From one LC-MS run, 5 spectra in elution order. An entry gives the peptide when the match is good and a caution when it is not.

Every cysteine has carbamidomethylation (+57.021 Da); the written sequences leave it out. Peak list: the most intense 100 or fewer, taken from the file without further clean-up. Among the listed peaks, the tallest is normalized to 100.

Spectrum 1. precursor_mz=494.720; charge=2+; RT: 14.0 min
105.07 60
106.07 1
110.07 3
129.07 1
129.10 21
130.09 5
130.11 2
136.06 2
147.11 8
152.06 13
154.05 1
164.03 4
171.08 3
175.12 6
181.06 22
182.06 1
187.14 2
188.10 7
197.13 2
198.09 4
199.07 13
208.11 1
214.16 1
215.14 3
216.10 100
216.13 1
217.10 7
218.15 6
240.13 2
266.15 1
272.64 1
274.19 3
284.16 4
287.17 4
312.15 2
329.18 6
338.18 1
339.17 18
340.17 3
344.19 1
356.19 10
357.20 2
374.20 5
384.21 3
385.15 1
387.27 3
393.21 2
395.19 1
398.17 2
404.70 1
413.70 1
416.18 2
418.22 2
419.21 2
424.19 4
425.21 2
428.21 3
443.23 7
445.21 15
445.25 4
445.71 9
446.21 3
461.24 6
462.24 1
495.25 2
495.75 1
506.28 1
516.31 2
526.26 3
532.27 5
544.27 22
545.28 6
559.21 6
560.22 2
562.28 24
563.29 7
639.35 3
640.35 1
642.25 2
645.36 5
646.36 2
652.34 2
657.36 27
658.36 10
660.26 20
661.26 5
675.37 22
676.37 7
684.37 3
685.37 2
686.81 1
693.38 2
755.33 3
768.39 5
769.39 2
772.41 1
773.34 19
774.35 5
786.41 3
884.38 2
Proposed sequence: SQITSSS(ph)AK
Estimated confidence: highly likely
Calculated monoisotopic mass: 987.4274 Da
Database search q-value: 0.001
Protein: Neurofilament protein (NF220, Q25388)
Precursor neutral mass: 987.425 Da
Annotated peaks:
129.10 y1-H2O+
130.09 y1-NH3+
130.11 y1-H2O+ isotope
147.11 y1+
187.14 int IT-CO
188.10 a2+
197.13 int IT-H2O
198.09 b2-H2O+
199.07 b2-NH3+
215.14 int IT
216.10 b2+
217.10 b2+ isotope
218.15 y2+
287.17 y3-H3PO4+
312.15 b3-NH3+
329.18 b3+
338.18 y7-H3PO4++
374.20 y4-H3PO4+
385.15 y3+
461.24 y5-H3PO4+
462.24 y5-H3PO4+ isotope
559.21 y5+
560.22 y5+ isotope
562.28 y6-H3PO4+
563.29 y6-H3PO4+ isotope
642.25 y6-H2O+
660.26 y6+
661.26 y6+ isotope
675.37 y7-H3PO4+
676.37 y7-H3PO4+ isotope
755.33 y7-H2O+
773.34 y7+
774.35 y7+ isotope
884.38 y8-NH3+

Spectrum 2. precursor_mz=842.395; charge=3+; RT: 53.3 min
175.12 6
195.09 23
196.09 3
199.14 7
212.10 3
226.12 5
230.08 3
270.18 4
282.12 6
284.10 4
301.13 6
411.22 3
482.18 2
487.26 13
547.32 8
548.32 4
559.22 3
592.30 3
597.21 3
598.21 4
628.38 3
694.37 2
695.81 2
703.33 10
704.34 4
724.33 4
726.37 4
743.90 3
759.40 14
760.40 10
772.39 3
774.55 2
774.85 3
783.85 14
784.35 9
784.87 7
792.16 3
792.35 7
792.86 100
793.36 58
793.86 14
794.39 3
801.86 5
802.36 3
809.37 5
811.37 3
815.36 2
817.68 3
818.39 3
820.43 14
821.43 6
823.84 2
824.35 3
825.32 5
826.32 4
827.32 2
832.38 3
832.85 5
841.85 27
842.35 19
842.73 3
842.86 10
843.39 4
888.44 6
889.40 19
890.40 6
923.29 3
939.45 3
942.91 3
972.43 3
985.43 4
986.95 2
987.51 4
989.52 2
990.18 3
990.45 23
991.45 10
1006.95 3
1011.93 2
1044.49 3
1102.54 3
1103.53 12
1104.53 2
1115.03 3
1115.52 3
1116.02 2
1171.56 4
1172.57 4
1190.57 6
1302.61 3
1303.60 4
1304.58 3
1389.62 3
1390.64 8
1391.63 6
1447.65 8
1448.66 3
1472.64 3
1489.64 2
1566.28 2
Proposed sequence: VVAAHS(ph)FKVDNSSLTGESEPQSR
Estimated confidence: almost certain
Calculated monoisotopic mass: 2524.1595 Da
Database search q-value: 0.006
Protein: Sodium/potassium-transporting ATPase subunit alpha (A4LAB2)
Precursor neutral mass: 2524.163 Da
Annotated peaks:
175.12 y1+
199.14 b2+
270.18 b3+
487.26 y4+
694.37 b7-H3PO4+
703.33 y6+
704.34 y6+ isotope
809.37 y22+++
832.38 y7+
889.40 y8+
890.40 y8+ isotope
972.43 y9-H2O+
990.45 y9+
991.45 y9+ isotope
1103.53 y10+
1104.53 y10+ isotope
1115.03 y21-H3PO4++
1190.57 y11+
1489.64 y14-NH3+

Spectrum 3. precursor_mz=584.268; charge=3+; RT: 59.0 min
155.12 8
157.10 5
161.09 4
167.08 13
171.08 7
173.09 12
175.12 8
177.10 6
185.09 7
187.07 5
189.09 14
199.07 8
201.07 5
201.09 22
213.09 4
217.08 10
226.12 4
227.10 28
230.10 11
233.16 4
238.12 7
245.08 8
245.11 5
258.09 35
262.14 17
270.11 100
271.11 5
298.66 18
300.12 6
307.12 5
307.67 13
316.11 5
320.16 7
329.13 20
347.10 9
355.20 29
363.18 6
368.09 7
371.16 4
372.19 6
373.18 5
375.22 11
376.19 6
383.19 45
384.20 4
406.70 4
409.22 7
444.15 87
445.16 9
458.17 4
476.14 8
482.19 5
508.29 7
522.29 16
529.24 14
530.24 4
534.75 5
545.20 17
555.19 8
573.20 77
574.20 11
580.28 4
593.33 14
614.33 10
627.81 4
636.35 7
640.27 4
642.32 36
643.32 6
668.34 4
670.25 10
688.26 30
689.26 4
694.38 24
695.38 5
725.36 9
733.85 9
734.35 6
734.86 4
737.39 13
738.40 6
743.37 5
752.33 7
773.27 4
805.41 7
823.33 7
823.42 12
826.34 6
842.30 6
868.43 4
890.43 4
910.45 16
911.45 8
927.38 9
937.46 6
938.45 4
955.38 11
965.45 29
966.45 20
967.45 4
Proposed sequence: SERSS(ph)ITSETAFIDK
Estimated confidence: highly likely
Could also be: SERS(ph)SITSETAFIDK (less likely)
Calculated monoisotopic mass: 1749.7822 Da
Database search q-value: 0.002
Protein: Neurofilament protein (NF220, Q25388)
Precursor neutral mass: 1749.782 Da
Annotated peaks for the leading candidate:
189.09 a2+
199.07 b2-H2O+
217.08 b2+
245.11 y2-NH3+
262.14 y2+
372.19 b7-H3PO4++
373.18 b3+
375.22 y3+
522.29 y4+
529.24 b5-H3PO4+
530.24 b5-H3PO4+ isotope
593.33 y5+
642.32 b6-H3PO4+
643.32 b6-H3PO4+ isotope
694.38 y6+
695.38 y6+ isotope
743.37 b7-H3PO4+
805.41 y7-H2O+
823.33 b7-H2O+
823.42 y7+
910.45 y8+
911.45 y8+ isotope

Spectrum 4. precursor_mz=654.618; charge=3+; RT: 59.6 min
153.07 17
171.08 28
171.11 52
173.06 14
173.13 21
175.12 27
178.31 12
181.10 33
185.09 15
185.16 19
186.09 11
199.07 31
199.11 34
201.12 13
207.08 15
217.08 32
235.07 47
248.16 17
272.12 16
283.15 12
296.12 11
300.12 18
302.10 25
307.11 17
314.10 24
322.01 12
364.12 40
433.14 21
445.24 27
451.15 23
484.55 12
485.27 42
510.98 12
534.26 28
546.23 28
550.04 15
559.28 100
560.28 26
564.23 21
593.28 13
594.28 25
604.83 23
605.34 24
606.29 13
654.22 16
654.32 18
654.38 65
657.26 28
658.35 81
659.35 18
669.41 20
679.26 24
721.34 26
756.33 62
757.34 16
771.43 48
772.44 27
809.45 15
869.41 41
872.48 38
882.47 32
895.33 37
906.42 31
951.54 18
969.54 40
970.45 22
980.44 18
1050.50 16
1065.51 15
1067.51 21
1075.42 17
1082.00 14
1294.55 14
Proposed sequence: M(ox)SESLDTDPTLVNS(ph)QTK
Estimated confidence: more likely than not
Could also be: M(ox)SESLDTDPTLVNSQT(ph)K (less likely)
Precursor neutral mass: 1960.832 Da
Annotated peaks for the leading candidate:
171.08 b2-CH4SO+
171.11 int PT-CO
173.13 int SL-CO
181.10 int PT-H2O
199.07 int SE-H2O
199.11 int PT
201.12 int SL
207.08 a2+
217.08 int SE
235.07 b2+
248.16 y2+
300.12 b3-CH4SO+
364.12 b3+
433.14 b4-H2O+
445.24 y4-H3PO4+
451.15 b4+
485.27 y9-H3PO4++
534.26 y9++
546.23 b5-H2O+
559.28 y5-H3PO4+
560.28 y5-H3PO4+ isotope
564.23 b5+
657.26 y5+
658.35 y6-H3PO4+
659.35 y6-H3PO4+ isotope
679.26 b6+
756.33 y6+
757.34 y6+ isotope
771.43 y7-H3PO4+
772.44 y7-H3PO4+ isotope
869.41 y7+
872.48 y8-H3PO4+
895.33 b8+
969.54 y9-H3PO4+
970.45 y8+
1067.51 y9+
1075.42 b10-H2O+

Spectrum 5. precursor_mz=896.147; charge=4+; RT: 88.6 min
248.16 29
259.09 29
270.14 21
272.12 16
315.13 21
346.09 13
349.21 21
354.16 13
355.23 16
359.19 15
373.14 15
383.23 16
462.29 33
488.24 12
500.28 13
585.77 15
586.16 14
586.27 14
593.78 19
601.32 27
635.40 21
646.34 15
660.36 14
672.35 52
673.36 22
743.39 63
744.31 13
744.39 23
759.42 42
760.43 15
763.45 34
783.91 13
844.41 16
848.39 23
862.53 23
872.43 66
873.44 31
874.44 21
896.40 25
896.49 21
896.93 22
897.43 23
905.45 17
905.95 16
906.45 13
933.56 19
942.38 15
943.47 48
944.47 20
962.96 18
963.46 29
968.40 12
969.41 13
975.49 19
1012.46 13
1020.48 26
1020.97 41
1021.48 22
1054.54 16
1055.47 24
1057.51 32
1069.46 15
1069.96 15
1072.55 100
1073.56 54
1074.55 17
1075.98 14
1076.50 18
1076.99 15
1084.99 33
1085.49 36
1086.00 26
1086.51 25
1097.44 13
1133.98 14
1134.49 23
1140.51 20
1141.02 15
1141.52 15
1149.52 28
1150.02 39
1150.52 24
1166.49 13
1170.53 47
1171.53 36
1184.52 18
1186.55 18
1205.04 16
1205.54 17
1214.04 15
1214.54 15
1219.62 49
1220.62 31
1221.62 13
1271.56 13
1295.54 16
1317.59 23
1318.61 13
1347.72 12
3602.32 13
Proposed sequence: TKEELAAEANEEEDDDEFAKFPTDLS(ph)DLTTK
Estimated confidence: almost certain
Calculated monoisotopic mass: 3580.5506 Da
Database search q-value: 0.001
Protein: Complexin (cpx, Q95PA1)
Precursor neutral mass: 3580.559 Da
Annotated peaks:
248.16 y2+
259.09 int EE
272.12 int AAE
315.13 int EAN
346.09 int DDD
349.21 y3+
359.19 b3+
373.14 int NEE
462.29 y4+
488.24 b4+
585.77 y10++
586.27 y10++ isotope
593.78 b11++
601.32 b5+
646.34 y6-H3PO4+
672.35 b6+
673.36 b6+ isotope
743.39 b7+
744.31 y6+
744.39 b7+ isotope
759.42 y7-H3PO4+
760.43 y7-H3PO4+ isotope
872.43 b8+
873.44 b8+ isotope
874.44 b8+ 2nd isotope
905.45 y16-H3PO4++
905.95 y16-H3PO4++ isotope
906.45 y16-H3PO4++ 2nd isotope
943.47 b9+
944.47 b9+ isotope
962.96 y17-H3PO4++
963.46 y17-H3PO4++ isotope
975.49 y9-H3PO4+
1020.48 y18-H3PO4++
1020.97 y18-H3PO4++ isotope
1021.48 y18-H3PO4++ 2nd isotope
1055.47 y9-H2O+
1057.51 b10+
1069.46 y18++
1069.96 y18++ isotope
1072.55 y10-H3PO4+
1084.99 y19-H3PO4++
1085.49 y19-H3PO4++ isotope
1086.00 y19-H3PO4++ 2nd isotope
1133.98 y19++
1134.49 y19++ isotope
1149.52 y20-H3PO4++
1150.02 y20-H3PO4++ isotope
1150.52 y20-H3PO4++ 2nd isotope
1170.53 y10+
1171.53 y10+ isotope
1186.55 b11+
1214.04 y21-H3PO4++
1214.54 y21-H3PO4++ isotope
1219.62 y11-H3PO4+
1220.62 y11-H3PO4+ isotope
1221.62 y11-H3PO4+ 2nd isotope
1317.59 y11+
1318.61 y11+ isotope
1347.72 y12-H3PO4+

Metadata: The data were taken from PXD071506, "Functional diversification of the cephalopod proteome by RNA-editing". Organisms in this study: Homo sapiens and Doryteuthis pealeii. Cleavage enzyme: trypsin. Instrument: Orbitrap Exploris 480 (fragmentation by HCD).